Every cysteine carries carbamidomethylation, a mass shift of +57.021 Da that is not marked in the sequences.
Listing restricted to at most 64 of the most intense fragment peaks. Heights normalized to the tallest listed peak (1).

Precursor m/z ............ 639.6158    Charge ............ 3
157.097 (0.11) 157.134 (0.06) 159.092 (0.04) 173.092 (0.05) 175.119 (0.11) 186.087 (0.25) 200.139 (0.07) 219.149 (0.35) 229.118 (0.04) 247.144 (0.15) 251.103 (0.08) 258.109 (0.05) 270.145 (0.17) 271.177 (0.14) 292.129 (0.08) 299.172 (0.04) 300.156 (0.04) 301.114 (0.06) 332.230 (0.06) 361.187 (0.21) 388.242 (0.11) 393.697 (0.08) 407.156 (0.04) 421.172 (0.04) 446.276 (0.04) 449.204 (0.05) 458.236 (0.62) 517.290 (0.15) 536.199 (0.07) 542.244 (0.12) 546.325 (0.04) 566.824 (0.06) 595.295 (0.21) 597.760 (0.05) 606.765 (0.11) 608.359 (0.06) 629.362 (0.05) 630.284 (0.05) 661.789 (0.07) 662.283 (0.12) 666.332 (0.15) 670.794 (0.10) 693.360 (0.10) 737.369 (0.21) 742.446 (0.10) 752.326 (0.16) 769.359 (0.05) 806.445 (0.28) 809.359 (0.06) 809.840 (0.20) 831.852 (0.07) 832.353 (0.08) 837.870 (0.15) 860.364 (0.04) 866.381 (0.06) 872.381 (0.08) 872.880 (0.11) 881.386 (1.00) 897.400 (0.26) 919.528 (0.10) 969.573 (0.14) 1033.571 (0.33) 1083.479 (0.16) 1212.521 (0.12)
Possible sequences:
- GGALDYQEWCAAHPGER, 0.99
Modifications: only the fixed ones
Formula: C82H117N25O27S
Calculated mass: 1915.8271 Da
Error: -0.8 ppm
Protein: 3-octaprenyl-4-hydroxybenzoate carboxy-lyase (ubiD, P58194)
Measured neutral mass: 1915.826 Da
Order taken from the database: G1-A3, G15-E16
Labelled peaks: 175.119: y_1+, 361.187: y_3+, 458.236: y_4+, 595.295: y_5+, 666.332: y_6+, 737.369: y_7+, 897.400: y_8+, 449.204: y_8++, 1083.479: y_9+, 542.244: y_9++, 1212.521: y_10+, 606.765: y_10++, 670.794: y_11++, 752.326: y_12++, 809.840: y_13++, 866.381: y_14++, 186.087: b_3+, 299.172: b_4+, 597.760: y_10-H2O++, 661.789: y_11-H2O++, 662.283: y_11-NH3++, 271.177: a_4+, 229.118: int LD, 258.109: int QE, 292.129: int YQ, 300.156: int ALD, 407.156: int DYQ, 421.172: int YQE, 536.199: int DYQE, 159.092: imm(W)

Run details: Sample species: Escherichia coli. Sample conditions: run type: fraction series; strain: K12; material: affinity pull-down eluate from cell lysate; genotype: SPA-tagged rpoB; treatment: anti-FLAG pull-down, bait RpoB; extract: sulfo-SDA crosslinked tryptic peptides, peptide size exclusion fraction; fraction: SEC fraction 11. The protease used was trypsin. Spectrometer: Orbitrap Fusion Lumos.